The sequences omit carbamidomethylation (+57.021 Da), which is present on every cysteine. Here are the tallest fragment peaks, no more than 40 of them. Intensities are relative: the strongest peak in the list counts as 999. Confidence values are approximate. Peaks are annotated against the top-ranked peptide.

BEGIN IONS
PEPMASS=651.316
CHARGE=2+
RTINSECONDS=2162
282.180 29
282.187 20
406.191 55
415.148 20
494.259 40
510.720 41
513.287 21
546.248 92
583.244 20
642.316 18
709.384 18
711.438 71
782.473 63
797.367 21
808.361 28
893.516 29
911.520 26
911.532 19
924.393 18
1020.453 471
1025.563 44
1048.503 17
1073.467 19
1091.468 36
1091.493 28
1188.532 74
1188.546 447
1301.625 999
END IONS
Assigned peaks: y_4 (406.191); y_8 (808.361); y_10 +PD (1020.453); y_10++ (510.720); y_11 +A (1091.493); y_11++ (546.248); y_12 +P (1188.532); b_3 +IPA (282.180); b_5 +PD (494.259); b_8 +SDT (797.367); y_11-H2O (1073.467); precursor-H2O++ (642.316); precursor (1301.625)
Interpretation: IPAPDSDTVDSGK [confident, 99%]
PTMs: none | Calculated mass: 1300.6147 Da | Matched intensity: 69% | Cleavages seen: 6 of 12 | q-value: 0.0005 | Measured neutral mass: 1300.617 Da

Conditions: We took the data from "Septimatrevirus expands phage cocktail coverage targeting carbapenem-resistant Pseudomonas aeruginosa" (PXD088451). Proteolysis: trypsin. MS used: timsTOF HT.